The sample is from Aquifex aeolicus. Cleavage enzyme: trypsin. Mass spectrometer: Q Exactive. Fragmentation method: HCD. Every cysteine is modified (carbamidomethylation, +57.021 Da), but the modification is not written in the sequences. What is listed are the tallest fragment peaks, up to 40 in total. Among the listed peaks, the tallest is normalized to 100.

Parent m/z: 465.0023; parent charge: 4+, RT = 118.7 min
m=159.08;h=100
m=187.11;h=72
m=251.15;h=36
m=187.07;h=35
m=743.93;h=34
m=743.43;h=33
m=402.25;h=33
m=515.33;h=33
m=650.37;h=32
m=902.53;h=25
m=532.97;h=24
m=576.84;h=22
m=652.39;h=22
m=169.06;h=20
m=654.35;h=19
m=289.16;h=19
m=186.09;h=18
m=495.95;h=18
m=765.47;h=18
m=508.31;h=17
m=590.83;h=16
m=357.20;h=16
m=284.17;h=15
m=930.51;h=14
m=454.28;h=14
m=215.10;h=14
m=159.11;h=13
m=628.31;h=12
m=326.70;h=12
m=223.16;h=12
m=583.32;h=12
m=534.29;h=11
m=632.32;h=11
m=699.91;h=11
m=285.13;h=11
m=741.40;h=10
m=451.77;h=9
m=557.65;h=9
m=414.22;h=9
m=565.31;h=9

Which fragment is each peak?
289.16 y3 +GGR | 402.25 y4 +I | 515.33 y5 +L | 652.39 y6 +H | 326.70 y6^2+ | 765.47 y7 +L | 902.53 y8 +H | 451.77 y8^2+ | 508.31 y9^2+ +L | 576.84 y10^2+ +H | 650.37 y11^2+ +F | 699.91 y12^2+ +V | 743.43 y13^2+ +S | 495.95 y13^3+ | 557.65 y15^3+ +GQ | 187.07 b2 +DA | 169.06 b2-H2O | 159.08 a2 | 159.11 int(SV-CO) | 186.09 int(GQ) | 187.11 int(SV) | 223.16 int(HL-CO) | 251.15 int(HL) | 285.13 int(FH) | 743.93 y13^2+ iso1

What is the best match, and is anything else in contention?
* DAGQSVFHLHLHLIGGR | 99%
Likely co-fragmented peptide: DVLHYIAEAVHK (3+, m/z 465.59): 215.10 b2 | 284.17 y2 | 454.28 y4 | 583.32 y5 | 628.31 b5 | 654.35 y6 | 741.40 b6 | 930.51 y8